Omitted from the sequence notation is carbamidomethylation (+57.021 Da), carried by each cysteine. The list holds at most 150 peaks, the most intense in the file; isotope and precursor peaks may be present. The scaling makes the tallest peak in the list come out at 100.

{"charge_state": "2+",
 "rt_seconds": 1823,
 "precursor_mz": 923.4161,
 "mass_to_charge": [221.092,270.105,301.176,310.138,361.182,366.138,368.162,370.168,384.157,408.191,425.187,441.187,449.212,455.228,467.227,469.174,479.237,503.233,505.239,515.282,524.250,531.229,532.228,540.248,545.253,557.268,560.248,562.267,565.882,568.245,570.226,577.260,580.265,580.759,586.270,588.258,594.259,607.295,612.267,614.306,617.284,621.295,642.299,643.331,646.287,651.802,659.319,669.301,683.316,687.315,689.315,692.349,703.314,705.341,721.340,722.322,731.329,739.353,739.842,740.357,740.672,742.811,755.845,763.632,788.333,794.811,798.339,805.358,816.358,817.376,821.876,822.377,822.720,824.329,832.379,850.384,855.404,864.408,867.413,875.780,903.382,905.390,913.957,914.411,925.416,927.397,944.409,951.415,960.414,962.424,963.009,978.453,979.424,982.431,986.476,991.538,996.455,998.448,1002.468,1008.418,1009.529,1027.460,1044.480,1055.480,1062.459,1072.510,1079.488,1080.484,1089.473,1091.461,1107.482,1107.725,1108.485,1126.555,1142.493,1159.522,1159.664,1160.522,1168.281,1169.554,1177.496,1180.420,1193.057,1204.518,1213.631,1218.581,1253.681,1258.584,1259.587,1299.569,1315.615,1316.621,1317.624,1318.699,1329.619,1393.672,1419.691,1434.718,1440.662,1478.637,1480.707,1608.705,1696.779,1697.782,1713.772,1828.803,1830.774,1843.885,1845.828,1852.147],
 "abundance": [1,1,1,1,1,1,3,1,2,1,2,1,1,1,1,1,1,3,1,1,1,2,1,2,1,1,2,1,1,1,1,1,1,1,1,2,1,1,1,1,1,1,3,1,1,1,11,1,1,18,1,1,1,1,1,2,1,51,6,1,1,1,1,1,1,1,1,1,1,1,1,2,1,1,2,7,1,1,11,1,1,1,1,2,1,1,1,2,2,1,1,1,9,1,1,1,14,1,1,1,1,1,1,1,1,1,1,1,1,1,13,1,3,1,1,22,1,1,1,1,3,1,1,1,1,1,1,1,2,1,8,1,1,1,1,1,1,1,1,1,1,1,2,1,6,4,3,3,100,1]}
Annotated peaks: 408.191 y3, 545.253 y4, 642.299 y5, 739.353 y6, 867.413 y7, 996.455 y8, 1159.522 y9, 580.265 y9^2+, 1258.584 y10, 1315.615 y11, 739.842 y12^2+, 368.162 b3, 531.229 b4, 687.315 b6, 850.384 b7, 979.424 b8, 1107.482 b9, 1713.772 b14, 722.322 y6-NH3, 978.453 y8-H2O, 1142.493 y9-NH3, 731.329 y12-NH3^2+, 669.301 b6-H2O, 832.379 b7-H2O, 1089.473 b9-H2O, 503.233 a4, 659.319 a6, 1079.488 a9, 914.411 prec-H2O^2+, 1845.828 prec, 221.092 internal GY, 384.157 internal GYY, 532.228 b4 isotope, 740.357 y6 isotope, 1080.484 a9 isotope, 1108.485 b9 isotope, 1160.522 y9 isotope, 1259.587 y10 isotope, 1316.621 y11 isotope, 1317.624 y11 2nd isotope
Potential peptides:
  FGYYGVYEQPPHFQN, probability 99%
Calculated mass: 1844.8158 Da; Precursor error: +1.0 ppm; Explained intensity: 80%; Bond coverage: 11 of 14; Measured neutral mass: 1844.818 Da; Peptide ends: one end was not made by the enzyme; Order not shown by the fragments: F1-Y3, F13-Q14

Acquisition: The sample originates from Phytophthora nicotianae. Peptides were generated by digestion with trypsin. Measurements were performed with timsTOF Pro as the instrument.